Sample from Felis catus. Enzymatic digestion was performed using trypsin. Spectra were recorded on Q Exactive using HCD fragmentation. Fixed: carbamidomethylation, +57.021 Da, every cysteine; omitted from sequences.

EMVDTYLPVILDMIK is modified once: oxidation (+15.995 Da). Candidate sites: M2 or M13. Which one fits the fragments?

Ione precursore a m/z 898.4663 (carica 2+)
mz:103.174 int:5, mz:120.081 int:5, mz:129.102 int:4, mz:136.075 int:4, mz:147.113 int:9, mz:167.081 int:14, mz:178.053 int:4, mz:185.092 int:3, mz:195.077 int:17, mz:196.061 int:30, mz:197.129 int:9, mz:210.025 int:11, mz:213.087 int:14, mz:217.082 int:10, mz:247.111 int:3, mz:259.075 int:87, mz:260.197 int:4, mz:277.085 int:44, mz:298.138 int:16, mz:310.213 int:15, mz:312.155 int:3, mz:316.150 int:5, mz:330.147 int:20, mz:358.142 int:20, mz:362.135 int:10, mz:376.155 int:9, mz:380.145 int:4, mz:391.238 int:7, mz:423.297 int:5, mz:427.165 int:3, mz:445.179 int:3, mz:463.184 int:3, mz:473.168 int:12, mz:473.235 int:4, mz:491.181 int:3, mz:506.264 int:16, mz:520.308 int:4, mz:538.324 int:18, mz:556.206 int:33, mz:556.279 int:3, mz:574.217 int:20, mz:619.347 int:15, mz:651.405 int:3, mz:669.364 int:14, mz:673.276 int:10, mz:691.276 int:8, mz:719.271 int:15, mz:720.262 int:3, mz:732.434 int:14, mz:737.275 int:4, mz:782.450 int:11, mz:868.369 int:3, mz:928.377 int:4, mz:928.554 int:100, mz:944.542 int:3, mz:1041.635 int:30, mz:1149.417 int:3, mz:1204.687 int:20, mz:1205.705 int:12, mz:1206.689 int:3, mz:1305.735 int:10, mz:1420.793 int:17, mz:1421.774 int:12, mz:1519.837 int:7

EM[+15.9949]VDTYLPVILDMIK, with M2 as the site. There is a fit between b2 at 277.085, y8 at 928.554 and y9 at 1041.635 and M2, and none between b2 at 277.085, y8 at 928.554 and y9 at 1041.635 and M13.

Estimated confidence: almost certain, 99%
Interpreted peaks: 129.102 y1-H2O; 136.075 Imm-Y; 147.113 y1; 197.129 PV internal; 213.087 b2-CH4SO; 217.082 DT internal; 247.111 M[+15.9949]V internal; 259.075 b2-H2O; 260.197 y2; 277.085 b2; 298.138 VDT-H2O internal; 310.213 LPV internal; 312.155 b3-CH4SO; 316.150 VDT internal; 358.142 b3-H2O; 362.135 M[+15.9949]VD internal; 376.155 b3; 380.145 DTY internal; 391.238 y3; 423.297 LPVI internal; 463.184 a4; 473.168 b4-H2O; 491.181 b4; 506.264 y4; 538.324 PVILD internal; 574.217 b5-H2O; 619.347 y5; 669.364 PVILDM internal; 732.434 y6; 737.275 b6-H2O; 868.369 b7; 928.554 y8; 1041.635 y9; 1204.687 y10; 1305.735 y11; 1420.793 y12; 1519.837 y13